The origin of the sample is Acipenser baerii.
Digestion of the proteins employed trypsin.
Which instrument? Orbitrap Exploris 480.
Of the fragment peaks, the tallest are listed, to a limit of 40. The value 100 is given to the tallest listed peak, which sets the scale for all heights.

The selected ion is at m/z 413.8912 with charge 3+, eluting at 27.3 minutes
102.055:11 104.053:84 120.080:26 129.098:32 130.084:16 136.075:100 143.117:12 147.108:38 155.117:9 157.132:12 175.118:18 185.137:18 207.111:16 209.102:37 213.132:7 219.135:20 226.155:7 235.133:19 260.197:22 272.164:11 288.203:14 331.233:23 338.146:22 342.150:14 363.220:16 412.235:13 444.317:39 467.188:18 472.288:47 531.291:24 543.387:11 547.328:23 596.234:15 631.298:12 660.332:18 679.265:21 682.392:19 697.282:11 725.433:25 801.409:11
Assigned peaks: 260.20 is y2; 331.23 is y3; 444.32 is y4; 543.39 is y5; 209.10 is b2; 338.15 is b3; 467.19 is b4; 596.23 is b5; 697.28 is b6; 679.27 is b6-H2O; 102.06 is imm. E
Leading candidate: AHEEETVLALK
Confidence in the match: 99%
Could also be: -
Molecular formula: C54H90N14O19 | Calculated monoisotopic mass: 1238.6507 Da | Precursor error: +0.9 ppm | Matched intensity: 25% | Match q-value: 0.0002 | Precursor neutral mass: 1238.652 Da